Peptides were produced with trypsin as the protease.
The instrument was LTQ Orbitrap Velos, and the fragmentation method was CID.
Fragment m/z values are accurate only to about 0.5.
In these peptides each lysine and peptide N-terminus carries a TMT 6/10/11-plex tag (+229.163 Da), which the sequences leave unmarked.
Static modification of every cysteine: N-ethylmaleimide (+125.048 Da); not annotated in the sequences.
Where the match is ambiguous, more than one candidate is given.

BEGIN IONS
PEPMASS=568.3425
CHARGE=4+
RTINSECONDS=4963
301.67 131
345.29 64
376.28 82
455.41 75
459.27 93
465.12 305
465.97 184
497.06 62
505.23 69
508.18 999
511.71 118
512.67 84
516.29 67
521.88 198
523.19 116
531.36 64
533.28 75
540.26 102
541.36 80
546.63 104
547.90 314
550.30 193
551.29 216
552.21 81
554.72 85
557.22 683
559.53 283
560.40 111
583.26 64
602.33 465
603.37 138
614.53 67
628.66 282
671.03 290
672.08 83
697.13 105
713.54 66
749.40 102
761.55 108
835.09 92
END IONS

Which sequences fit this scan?
KDILDLVHEFPEK
Reliability: firm, 99%

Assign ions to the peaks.
* 508.18 = y6++ or b9+++
* 557.22 = b10+++
* 602.33 = y3+
* 465.12 = b8+++ or b4++
* 559.53 = a1+
* 628.66 = b7++
* 603.37 = y3+ M+1
* 301.67 = y3++
* 761.55 = b9++
* 697.13 = b8++
* 749.40 = y4+
* 835.09 = b10++
* 376.28 = y1+
* 505.23 = y2+
* 614.53 = y8++

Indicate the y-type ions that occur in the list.
y1, y2, y3, y4 and y8.

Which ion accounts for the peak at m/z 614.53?
The signal at m/z 614.53 corresponds to y8++, namely the last 8 residues (LVHEFPEK), charge 2+.

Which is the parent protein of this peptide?
Oxidoreductase NAD-binding domain-containing protein 1 (Oxnad1, Q8VE38), residues 225 to 237.

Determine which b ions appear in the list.
b7, b8, b9 and b10.